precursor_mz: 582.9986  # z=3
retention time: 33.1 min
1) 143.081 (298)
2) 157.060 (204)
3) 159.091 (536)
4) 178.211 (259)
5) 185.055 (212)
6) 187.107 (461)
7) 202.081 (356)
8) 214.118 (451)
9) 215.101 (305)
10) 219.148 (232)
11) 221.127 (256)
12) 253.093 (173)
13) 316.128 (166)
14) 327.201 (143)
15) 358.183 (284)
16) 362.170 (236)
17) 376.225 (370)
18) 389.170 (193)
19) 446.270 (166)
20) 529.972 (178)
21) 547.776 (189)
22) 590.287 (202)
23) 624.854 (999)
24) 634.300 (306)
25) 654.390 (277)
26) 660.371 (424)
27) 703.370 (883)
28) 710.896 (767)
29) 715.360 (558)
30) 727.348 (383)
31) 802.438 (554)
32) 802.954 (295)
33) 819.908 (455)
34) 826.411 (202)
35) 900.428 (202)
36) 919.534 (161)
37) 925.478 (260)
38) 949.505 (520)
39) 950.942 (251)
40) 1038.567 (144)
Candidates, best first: {"AAALTAPLLVVHGDKDR": "99%"}
Modified residues: none
Chemical formula: C77H131N23O23
Monoisotopic mass: 1745.9788 Da
Precursor mass error: -2.8 ppm
Matched intensity: 34%
Protein: Monoacylglycerol lipase (MSMEG_0220, A0QNZ7)
Protein's organism: Mycolicibacterium smegmatis
Precursor neutral mass: 1745.974 Da
Peak assignments: 590.287: y5; 727.348: y6; 826.411: y7; 925.478: y8; 1038.567: y9; 624.854: y11++; 660.371: y12++; 710.896: y13++; 802.954: y15++; 143.081: b2; 214.118: b3; 327.201: b4

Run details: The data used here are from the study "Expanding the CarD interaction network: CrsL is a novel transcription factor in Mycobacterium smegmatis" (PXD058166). Taxon: Mycolicibacterium smegmatis. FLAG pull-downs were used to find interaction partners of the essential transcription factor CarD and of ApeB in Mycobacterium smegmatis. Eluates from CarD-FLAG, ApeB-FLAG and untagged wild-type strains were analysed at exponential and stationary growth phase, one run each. The sample: material: cells; genotype: ApeB-FLAG; treatment: anhydrotetracycline induction; dose: 10 ng/mL anhydrotetracycline; time: stationary phase (24 h); medium: Middlebrook 7H9 with 0.2% glycerol and 0.05% Tween 80; extract: anti-FLAG immunoprecipitation eluate. Digest: trypsin. Fragment spectra were generated by HCD and measured on Orbitrap Fusion Lumos.